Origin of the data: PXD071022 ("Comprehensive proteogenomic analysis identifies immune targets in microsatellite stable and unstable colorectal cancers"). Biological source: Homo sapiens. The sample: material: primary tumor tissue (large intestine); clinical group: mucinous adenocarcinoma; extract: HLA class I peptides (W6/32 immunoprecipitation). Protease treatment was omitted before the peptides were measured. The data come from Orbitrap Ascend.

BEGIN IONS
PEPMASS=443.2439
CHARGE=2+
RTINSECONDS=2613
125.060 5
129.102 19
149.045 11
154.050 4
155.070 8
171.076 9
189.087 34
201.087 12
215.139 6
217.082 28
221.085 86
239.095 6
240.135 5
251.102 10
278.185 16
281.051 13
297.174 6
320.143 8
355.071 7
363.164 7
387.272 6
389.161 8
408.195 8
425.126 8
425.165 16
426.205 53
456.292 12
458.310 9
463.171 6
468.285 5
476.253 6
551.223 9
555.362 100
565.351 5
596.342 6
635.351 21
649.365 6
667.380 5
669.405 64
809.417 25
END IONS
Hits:
* SENPALRV: very strong, 99%
Monoisotopic mass: 884.4716 Da
Mass error: +1.9 ppm
Bonds covered: 4 of 7
Measured neutral mass: 884.473 Da
Explained peaks:
- 387.272: y3 +LRV
- 458.310: y4 +A
- 555.362: y5 +P
- 278.185: y5²⁺
- 669.405: y6 +N
- 217.082: b2 +SE
- 189.087: a2